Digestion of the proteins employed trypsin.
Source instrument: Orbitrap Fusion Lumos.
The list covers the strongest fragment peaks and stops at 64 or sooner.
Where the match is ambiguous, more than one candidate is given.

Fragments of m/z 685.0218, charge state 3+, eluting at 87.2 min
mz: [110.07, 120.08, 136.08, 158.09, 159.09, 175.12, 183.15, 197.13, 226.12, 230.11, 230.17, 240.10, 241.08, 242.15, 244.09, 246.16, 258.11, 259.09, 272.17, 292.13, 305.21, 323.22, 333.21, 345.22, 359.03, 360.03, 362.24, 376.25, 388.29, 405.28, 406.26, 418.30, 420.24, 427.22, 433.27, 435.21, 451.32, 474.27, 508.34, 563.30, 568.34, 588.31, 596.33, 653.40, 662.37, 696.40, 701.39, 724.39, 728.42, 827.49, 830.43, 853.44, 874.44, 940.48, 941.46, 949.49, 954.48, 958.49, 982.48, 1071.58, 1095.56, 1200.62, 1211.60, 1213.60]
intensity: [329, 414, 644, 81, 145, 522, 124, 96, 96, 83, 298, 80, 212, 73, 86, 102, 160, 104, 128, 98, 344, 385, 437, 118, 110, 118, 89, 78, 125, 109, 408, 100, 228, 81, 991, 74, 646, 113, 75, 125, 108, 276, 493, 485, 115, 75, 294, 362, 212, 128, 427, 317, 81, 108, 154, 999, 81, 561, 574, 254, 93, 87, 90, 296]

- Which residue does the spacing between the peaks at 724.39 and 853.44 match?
  Gap: 129.05 | Match: glutamate (E) | Residue mass: 129.04

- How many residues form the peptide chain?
  The peptide is 14 residues long.

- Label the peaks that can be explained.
  y1 175.12; y2 246.16; y3 345.22; y4 474.27; y5 588.31; y6 701.39; y7 830.43; y8 958.49; y9 1071.58; y10 1200.62; b1 433.27; b2 596.33; b3 724.39; b4 853.44; b5 982.48; b6 1095.56; y1-NH3 158.09; y8-H2O 940.48; y8-NH3 941.46; a1 405.28; a2 568.34; a3 696.40; a5 954.48; internal-QE-CO 230.11; internal-QE-H2O 240.10; internal-EE-H2O 241.08; internal-IQ 242.15; internal-NE 244.09; internal-QE 258.11; internal-EE 259.09; internal-YQ 292.13; immonium Y 136.08; cleaved tag 305.21

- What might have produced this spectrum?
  {"(+304.21)-QYQEEIQELNEVAR": "99%"}

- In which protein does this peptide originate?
  FGFR1 oncogene partner 2 homolog (Fgfr1op2, Q9CRA9), residues 45 to 58.